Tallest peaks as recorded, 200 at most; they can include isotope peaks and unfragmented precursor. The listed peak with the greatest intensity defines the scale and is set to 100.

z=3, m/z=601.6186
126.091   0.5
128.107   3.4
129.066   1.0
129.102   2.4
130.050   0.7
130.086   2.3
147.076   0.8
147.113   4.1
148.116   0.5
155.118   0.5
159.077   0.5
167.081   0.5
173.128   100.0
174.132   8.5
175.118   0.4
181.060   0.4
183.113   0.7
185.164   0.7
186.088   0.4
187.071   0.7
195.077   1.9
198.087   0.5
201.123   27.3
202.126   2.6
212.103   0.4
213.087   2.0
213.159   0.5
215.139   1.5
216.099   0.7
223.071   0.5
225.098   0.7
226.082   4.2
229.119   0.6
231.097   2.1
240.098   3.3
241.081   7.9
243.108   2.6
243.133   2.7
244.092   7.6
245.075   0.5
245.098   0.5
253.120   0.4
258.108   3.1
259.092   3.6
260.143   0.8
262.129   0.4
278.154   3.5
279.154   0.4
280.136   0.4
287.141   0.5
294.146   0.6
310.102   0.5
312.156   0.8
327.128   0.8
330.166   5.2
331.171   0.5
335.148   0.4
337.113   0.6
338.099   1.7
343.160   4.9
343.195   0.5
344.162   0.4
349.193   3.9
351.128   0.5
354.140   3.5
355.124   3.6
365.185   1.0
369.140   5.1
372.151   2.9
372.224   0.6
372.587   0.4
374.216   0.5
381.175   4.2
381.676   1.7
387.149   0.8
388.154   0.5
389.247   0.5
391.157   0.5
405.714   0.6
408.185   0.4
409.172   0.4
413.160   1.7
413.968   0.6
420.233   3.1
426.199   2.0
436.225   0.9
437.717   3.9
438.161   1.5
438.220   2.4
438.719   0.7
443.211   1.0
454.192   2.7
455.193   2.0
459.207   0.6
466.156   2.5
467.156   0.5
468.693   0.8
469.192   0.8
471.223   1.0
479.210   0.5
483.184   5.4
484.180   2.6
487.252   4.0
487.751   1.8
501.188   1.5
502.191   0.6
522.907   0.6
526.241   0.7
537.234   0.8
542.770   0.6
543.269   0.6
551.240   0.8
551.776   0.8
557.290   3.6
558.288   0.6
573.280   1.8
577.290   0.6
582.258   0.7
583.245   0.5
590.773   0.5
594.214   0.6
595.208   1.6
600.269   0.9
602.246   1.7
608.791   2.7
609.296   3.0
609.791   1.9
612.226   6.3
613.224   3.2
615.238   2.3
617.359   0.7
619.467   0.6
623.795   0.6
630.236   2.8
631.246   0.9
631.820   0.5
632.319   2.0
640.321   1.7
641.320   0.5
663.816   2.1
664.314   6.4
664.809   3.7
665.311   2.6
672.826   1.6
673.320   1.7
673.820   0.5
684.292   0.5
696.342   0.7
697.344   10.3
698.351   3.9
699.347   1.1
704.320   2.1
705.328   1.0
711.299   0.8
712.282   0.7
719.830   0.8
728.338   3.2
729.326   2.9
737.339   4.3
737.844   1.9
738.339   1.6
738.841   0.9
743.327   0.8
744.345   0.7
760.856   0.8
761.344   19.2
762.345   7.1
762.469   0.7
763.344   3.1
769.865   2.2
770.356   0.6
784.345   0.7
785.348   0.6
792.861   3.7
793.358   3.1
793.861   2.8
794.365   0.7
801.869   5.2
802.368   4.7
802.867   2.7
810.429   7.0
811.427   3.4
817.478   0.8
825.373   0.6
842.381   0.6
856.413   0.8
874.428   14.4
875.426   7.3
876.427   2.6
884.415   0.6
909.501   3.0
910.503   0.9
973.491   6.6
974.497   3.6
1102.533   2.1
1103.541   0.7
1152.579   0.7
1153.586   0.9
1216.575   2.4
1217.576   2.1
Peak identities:
129.102: y1-H2O
130.086: y1-NH3
147.113: y1
148.116: y1 M+1
173.128: a2
174.132: a2 M+1
183.113: b2-H2O
185.164: internal VI-CO
201.123: b2
202.126: b2 M+1
213.159: internal VI
215.139: internal LE-CO
216.099: internal NE-CO
226.082: internal NE-H2O
229.119: internal EV
231.097: internal EE-CO
240.098: internal EQ-H2O
241.081: internal EE-H2O
243.108: internal QN
243.133: internal LE
244.092: internal NE
245.098: internal NE M+1
258.108: internal EQ
259.092: internal EE
260.143: y2-H2O
278.154: y2
279.154: y2 M+1
312.156: b3-H2O
330.166: b3
331.171: b3 M+1
343.160: internal NEV
344.162: internal NEV M+1
349.193: y3
354.140: internal EQN-H2O
369.140: internal EEQ-H2O
372.151: internal EQN
381.175: y7^2
381.676: y7^2 M+1
387.149: internal EEQ
388.154: internal EEQ M+1
413.160: internal GM[+15.9949]HA
420.233: y4
437.717: y8^2
438.220: y8^2 M+1
438.719: y8^2 M+2
459.207: b4
471.223: internal QNEV
487.252: y9^2
487.751: y9^2 M+1
542.770: y10-H2O^2
543.269: y10-NH3^2
551.776: y10^2
557.290: y5
558.288: y5 M+1
608.791: y11^2
609.296: y11^2 M+1
640.321: y6-CH4SO
641.320: y6-CH4SO M+1
663.816: y12-H2O^2
664.314: y12-NH3^2
672.826: y12^2
684.292: b6-NH3
697.344: y7-CH4SO
698.351: y7-CH4SO M+1
704.320: y6
705.328: y6 M+1
728.338: y13-H2O^2
737.339: y13^2
737.844: y13^2 M+1
738.339: y13^2 M+2
738.841: y13^2 M+3
761.344: y7
762.345: y7 M+1
763.344: y7 M+2
769.865: y14-CH4SO^2
792.861: y14-H2O^2
793.358: y14-H2O^2 M+1
793.861: y14-H2O^2 M+2
794.365: y14-H2O^2 M+3
801.869: y14^2
802.368: y14^2 M+1
802.867: y14^2 M+2
810.429: y8-CH4SO
811.427: y8-CH4SO M+1
874.428: y8
875.426: y8 M+1
876.427: y8 M+2
909.501: y9-CH4SO
910.503: y9-CH4SO M+1
973.491: y9
974.497: y9 M+1
1102.533: y10
1103.541: y10 M+1
1152.579: y11-CH4SO
1153.586: y11-CH4SO M+1
1216.575: y11
1217.576: y11 M+1
Interpretation: SLEEQNEVIGM[+15.9949]HAAMK (highly likely)
Modifications: oxidation on M11
Taxon: Homo sapiens
Residues whose order the peaks leave open: S1-L2

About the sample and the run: The sample was sourced from Homo sapiens. HEK cell lysates AMPylated in vitro with HYPE variants and alkyne ATP probe, enrichment and tryptic digestion, LC-MS/MS on a Q Exactive. Recorded for this sample: method: LC-MS/MS Q Exactive. The digest was prepared with trypsin. Tandem mass spectra were obtained by HCD.